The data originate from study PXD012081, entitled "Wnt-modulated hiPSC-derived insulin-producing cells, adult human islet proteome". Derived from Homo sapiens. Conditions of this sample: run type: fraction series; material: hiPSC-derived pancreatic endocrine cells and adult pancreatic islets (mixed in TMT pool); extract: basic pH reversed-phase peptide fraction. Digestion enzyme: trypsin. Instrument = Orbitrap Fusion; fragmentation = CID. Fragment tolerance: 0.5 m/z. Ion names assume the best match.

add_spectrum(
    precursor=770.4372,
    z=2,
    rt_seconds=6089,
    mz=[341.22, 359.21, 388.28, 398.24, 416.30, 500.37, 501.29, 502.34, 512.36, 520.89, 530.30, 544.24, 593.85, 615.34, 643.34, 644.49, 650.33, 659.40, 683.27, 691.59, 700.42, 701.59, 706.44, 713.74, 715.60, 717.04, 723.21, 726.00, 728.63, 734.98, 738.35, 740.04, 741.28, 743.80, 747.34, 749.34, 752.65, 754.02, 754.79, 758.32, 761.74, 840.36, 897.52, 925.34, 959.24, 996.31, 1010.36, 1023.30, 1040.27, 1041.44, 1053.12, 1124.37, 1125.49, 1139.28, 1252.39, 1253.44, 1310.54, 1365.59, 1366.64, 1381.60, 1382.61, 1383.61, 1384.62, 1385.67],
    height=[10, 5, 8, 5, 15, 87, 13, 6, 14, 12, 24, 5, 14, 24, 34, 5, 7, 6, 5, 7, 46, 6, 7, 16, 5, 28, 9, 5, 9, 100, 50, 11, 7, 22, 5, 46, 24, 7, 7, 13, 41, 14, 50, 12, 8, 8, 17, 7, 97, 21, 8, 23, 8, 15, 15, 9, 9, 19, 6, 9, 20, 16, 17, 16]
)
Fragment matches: 388.28 [a2] | 398.24 [b2-H2O] | 416.30 [b2] | 500.37 [y4] | 501.29 [y4 iso1] | 512.36 [b3-H2O] | 530.30 [b3] | 615.34 [y5] | 643.34 [b4] | 644.49 [b4 iso1] | 683.27 [b5-NH3] | 700.42 [b5] | 701.59 [b5 iso1] | 761.74 [parent-H2O 2+] | 840.36 [y7] | 897.52 [y8] | 925.34 [b7] | 1010.36 [y9] | 1023.30 [b8-NH3] | 1040.27 [b8] | 1041.44 [b8 iso1] | 1124.37 [y10] | 1125.49 [y10 iso1] | 1252.39 [b10] | 1253.44 [b10 iso1] | 1365.59 [b11] | 1366.64 [b11 iso1]
Candidate peptides:
1. [+229.1629]-GENLGPQDVLLR: firm
Modified residues: a TMT 6/10/11-plex tag on the N-terminus
Elemental formula: C64[13C]4H115N18[15N]O21
Precursor mass error: -1.4 ppm
Share of listed intensity explained: 52%
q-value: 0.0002
Taxon: Homo sapiens
Observed mass: 1538.860 Da
Stretches of unproven order: G1-E2, P6-Q7, V9-L10